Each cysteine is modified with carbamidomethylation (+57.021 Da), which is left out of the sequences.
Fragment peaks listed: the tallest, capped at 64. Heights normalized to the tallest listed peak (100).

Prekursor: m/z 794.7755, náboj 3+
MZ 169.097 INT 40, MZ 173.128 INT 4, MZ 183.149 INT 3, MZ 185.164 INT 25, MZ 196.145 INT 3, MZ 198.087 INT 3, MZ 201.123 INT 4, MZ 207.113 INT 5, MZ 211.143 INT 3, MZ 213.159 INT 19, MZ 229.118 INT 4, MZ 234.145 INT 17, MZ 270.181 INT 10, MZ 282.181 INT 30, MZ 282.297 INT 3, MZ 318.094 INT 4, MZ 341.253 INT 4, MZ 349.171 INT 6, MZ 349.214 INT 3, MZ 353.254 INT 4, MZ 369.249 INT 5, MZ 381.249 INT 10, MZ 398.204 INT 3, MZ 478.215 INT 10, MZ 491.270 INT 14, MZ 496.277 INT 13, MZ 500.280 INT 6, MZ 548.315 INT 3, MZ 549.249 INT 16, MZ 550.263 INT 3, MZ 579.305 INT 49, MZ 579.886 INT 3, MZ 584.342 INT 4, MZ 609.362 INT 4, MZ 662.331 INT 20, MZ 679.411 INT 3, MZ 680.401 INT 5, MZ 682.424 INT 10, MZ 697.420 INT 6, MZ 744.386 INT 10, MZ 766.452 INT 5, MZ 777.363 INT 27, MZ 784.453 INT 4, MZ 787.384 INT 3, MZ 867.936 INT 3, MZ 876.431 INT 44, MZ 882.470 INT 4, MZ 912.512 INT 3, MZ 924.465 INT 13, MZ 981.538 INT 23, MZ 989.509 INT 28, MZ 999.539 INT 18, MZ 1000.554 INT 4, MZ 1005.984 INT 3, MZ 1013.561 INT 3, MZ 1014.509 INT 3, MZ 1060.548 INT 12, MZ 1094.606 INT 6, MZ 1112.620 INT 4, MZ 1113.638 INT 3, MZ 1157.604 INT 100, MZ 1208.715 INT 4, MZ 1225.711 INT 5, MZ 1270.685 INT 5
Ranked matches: {"VIGVSQLSQSLLPAIVDLAEDSK": 0.99}
Modified residues: none | Elemental formula: C105H180N26O36 | Precursor mass error: -0.3 ppm | Matched intensity: 83% | Bonds covered: 19 of 22 | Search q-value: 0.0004 | From protein: Phosphatase PP2A regulatory subunit A/Splicing factor 3B subunit 1-like HEAT repeat domain-containing protein (TRIADDRAFT_35913, B3RW79)
Ion assignments:
234.145	y2
349.171	y3
478.215	y4
549.249	y5
662.331	y6
777.363	y7
876.431	y8
989.509	y9
1060.548	y10
1157.604	y11
579.305	y11²⁺
1270.685	y12
213.159	b2
270.181	b3
369.249	b4
584.342	b6
697.420	b7
784.453	b8
912.512	b9
999.539	b10
1112.620	b11
1225.711	b12
679.411	b7-H2O
680.401	b7-NH3
766.452	b8-H2O
981.538	b10-H2O
1094.606	b11-H2O
185.164	a2
341.253	a4
169.097	internal PA
173.128	internal LS-CO
183.149	internal LP-CO
201.123	internal LS
211.143	internal LP
229.118	internal DL
282.181	internal LPA
381.249	internal PAIV
496.277	internal PAIVD
609.362	internal PAIVDL

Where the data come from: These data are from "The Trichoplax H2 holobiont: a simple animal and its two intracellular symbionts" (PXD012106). Source species: Trichoplax sp. H2. Sample conditions: material: whole animals. Proteins were cut into peptides with trypsin. How were the spectra acquired? On Q Exactive, using HCD.